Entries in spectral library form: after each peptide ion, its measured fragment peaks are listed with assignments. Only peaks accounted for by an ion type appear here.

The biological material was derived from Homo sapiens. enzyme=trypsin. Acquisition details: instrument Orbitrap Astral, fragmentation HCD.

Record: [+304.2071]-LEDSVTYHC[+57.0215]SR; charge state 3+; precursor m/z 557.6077
- (823.348, 999) y6
- (749.397, 934) b4
- (559.240, 917) y4
- (422.180, 838) y3
- (662.363, 721) b3
- (110.071, 555) imm(H)
- (722.305, 463) y5
- (418.295, 463) b1
- (280.123, 429) y4^2
- (136.075, 378) imm(Y)
- (731.383, 370) b4-H2O
- (547.345, 295) b2
- (848.464, 287) b5
- (175.119, 202) y1
- (820.472, 190) a5
- (390.303, 163) a1
- (542.213, 148) y4-NH3
- (922.416, 144) y7
- (402.173, 141) int TYH
- (721.402, 139) a4
- (262.149, 113) y2
- (237.122, 113) int TY-CO
- (301.127, 111) int YH
- (265.116, 105) int TY
- (1124.470, 103) y9
- (1253.528, 102) y10
- (931.501, 96) b6-H2O
- (412.176, 90) y6^2
- (1009.451, 90) y8
- (361.653, 76) y5^2
- (352.647, 60) y5-H2O^2
- (644.363, 57) b3-H2O
- (245.075, 56) int ED
Assignment confidence: 99%

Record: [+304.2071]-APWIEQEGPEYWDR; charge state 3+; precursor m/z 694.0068
- (659.381, 999) b3
- (376.251, 925) b1
- (922.404, 676) y7
- (175.119, 369) y1
- (865.384, 319) y6
- (772.467, 310) b4
- (639.286, 246) y4
- (1051.445, 241) y8
- (631.387, 236) a3
- (240.097, 226) int EQ-H2O
- (159.092, 169) imm(W)
- (1179.507, 167) y9
- (901.508, 164) b5
- (227.102, 142) int PE
- (744.470, 135) a4
- (476.225, 132) y3
- (290.146, 128) y2
- (258.108, 89) int EQ
- (1308.548, 87) y10
- (305.214, 86) cleaved tag
- (1033.429, 81) y8-H2O
- (1162.475, 80) y9-NH3
- (155.081, 80) int GP
- (473.306, 77) b2
- (348.256, 72) a1
- (1029.562, 67) b6
- (199.107, 65) int PE-CO
- (768.331, 63) y5
- (1290.537, 62) y10-H2O
- (243.133, 57) int IE
- (581.256, 54) y9-H2O^2
- (905.383, 54) y7-NH3
- (433.193, 48) y6^2
- (750.326, 47) y5-H2O
- (136.076, 44) imm(Y)
- (215.139, 41) int IE-CO
- (112.087, 39) imm(R-NH3)
- (273.119, 35) y2-NH3
Assignment confidence: 99%

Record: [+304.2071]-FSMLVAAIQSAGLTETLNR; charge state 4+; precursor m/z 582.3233
- (503.295, 999) y4
- (670.357, 949) b3
- (903.481, 842) y8
- (783.440, 751) b4
- (452.283, 657) b1
- (289.162, 533) y2
- (974.530, 495) y9
- (1024.586, 493) b7
- (733.383, 490) y6
- (632.342, 489) y5
- (885.477, 420) y8-H2O
- (198.090, 331) int QS-H2O
- (1043.546, 316) y10-H2O
- (642.361, 308) a3
- (171.114, 264) int VA
- (882.508, 249) b5
- (313.188, 246) int AIQ
- (175.118, 212) y1
- (256.164, 210) int AAI
- (402.249, 191) y3
- (1061.557, 181) y10
- (216.096, 180) int QS
- (443.240, 166) y8-H2O^2
- (367.198, 156) y6^2
Assignment confidence: 99%